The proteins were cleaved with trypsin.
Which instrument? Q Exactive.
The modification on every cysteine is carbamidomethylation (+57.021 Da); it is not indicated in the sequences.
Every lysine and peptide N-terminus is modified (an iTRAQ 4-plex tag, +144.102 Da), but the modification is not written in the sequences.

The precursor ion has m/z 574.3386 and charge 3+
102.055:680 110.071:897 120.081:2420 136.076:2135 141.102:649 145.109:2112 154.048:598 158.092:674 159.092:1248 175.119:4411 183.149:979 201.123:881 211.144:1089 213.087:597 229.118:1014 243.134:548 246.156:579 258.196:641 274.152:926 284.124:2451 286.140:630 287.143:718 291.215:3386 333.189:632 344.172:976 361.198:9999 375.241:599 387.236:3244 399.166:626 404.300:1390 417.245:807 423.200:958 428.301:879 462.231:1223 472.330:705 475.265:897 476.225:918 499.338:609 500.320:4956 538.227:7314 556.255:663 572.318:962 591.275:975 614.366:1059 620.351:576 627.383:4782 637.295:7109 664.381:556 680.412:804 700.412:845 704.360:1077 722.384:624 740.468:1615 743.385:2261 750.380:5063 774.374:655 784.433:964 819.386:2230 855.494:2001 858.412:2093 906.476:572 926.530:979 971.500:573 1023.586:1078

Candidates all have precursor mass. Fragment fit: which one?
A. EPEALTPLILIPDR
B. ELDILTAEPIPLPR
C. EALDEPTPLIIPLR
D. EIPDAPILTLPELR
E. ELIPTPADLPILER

Answer: E

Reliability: very high, 99%
Matched peaks: 500.320: b3 | 627.383: y5 | 175.119: y1 | 387.236: b2 | 284.124: int PAD | 145.109: whole tag | 855.494: y7 | 740.468: y6 | 1023.586: y9 | 926.530: y8 | 274.152: b1 | 417.245: y3 | 680.412: b5-H2O | 472.330: a3 | 102.055: immonium E | 158.092: y1-NH3 | 246.156: a1